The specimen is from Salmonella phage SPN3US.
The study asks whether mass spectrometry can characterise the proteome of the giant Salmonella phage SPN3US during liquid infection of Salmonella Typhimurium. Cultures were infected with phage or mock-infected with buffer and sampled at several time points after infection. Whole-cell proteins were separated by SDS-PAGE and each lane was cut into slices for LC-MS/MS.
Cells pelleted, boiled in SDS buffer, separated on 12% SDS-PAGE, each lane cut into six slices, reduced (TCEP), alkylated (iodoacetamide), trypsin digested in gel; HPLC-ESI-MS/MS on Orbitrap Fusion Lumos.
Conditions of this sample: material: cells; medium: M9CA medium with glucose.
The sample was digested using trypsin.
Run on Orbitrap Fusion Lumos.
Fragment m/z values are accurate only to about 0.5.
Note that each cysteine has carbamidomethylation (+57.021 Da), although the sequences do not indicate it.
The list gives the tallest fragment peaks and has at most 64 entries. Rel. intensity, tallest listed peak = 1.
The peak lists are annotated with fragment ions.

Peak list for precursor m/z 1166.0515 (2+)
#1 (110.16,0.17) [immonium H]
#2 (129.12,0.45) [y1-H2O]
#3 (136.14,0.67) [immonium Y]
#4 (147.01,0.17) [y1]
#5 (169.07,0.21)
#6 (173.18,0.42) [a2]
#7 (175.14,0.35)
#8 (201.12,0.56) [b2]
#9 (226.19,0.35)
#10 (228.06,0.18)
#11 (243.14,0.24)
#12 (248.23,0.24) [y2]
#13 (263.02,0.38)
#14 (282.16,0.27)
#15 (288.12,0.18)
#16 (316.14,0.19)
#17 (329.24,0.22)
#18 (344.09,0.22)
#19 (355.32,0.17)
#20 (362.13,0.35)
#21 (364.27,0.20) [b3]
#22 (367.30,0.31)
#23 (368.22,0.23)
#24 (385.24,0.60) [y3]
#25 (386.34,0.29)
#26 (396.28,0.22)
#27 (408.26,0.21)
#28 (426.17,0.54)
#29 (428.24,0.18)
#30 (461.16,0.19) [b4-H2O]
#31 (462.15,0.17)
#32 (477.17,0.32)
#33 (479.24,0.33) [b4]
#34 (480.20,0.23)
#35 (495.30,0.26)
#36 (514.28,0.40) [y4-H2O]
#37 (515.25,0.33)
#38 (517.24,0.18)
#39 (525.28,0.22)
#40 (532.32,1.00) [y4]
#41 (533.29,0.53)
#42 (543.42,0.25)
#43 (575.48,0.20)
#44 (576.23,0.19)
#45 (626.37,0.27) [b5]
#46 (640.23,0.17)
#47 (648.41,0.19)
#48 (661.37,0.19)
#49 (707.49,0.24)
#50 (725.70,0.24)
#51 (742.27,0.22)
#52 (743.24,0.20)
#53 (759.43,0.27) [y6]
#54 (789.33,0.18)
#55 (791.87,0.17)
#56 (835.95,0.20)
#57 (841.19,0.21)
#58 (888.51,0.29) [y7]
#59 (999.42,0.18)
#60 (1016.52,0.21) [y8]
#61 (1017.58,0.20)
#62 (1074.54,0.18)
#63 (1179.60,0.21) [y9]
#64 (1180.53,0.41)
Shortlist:
* SLYDM(+15.99)VDVNVYQENIFHTK (0.99)
PTMs: oxidation on M5
Bonds covered: 12 of 18